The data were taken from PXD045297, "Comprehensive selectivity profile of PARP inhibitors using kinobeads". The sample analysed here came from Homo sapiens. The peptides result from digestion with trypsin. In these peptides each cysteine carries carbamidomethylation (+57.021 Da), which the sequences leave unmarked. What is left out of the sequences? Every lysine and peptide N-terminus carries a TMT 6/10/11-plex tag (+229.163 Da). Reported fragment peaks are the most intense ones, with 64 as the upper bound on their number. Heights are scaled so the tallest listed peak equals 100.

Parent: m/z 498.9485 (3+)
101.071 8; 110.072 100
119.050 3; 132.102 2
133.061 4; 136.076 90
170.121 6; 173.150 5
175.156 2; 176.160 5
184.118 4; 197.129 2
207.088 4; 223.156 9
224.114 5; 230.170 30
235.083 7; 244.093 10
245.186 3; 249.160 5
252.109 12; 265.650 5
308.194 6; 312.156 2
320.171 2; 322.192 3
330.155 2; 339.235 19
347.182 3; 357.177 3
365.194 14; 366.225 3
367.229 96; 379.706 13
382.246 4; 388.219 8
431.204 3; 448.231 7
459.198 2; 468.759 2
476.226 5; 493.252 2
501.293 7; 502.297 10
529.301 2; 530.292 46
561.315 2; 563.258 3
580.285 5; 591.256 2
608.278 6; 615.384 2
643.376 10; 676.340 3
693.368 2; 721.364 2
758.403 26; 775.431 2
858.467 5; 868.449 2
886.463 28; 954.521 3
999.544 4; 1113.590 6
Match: HYLDQLNHIL (0.99)
Mods: only the fixed ones
Formula: C66[13C]4H108N17[15N]O18
Error: +2.9 ppm
Matched intensity: 81%
Backbone bonds with an ion: 9 of 9
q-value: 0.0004
Observed mass: 1493.824 Da
Stretches of unproven order: none
Peak assignments: 101.071 [Q immonium], 110.072 [H immonium], 132.102 [y1], 136.076 [Y immonium], 184.118 [b1(2+)], 224.114 [internal NH-28], 230.170 [cleaved tag], 244.093 [internal DQ], 245.186 [y2], 252.109 [internal NH], 265.650 [b2(2+)], 322.192 [b3(2+)], 339.235 [a1], 357.177 [internal LDQ], 365.194 [internal LNH], 367.229 [b1], 379.706 [b4(2+)], 382.246 [y3], 493.252 [internal QLNH], 502.297 [a2], 530.292 [b2], 615.384 [a3], 643.376 [b3], 758.403 [b4], 858.467 [a5], 868.449 [b5-18], 886.463 [b5], 999.544 [b6], 1113.590 [b7]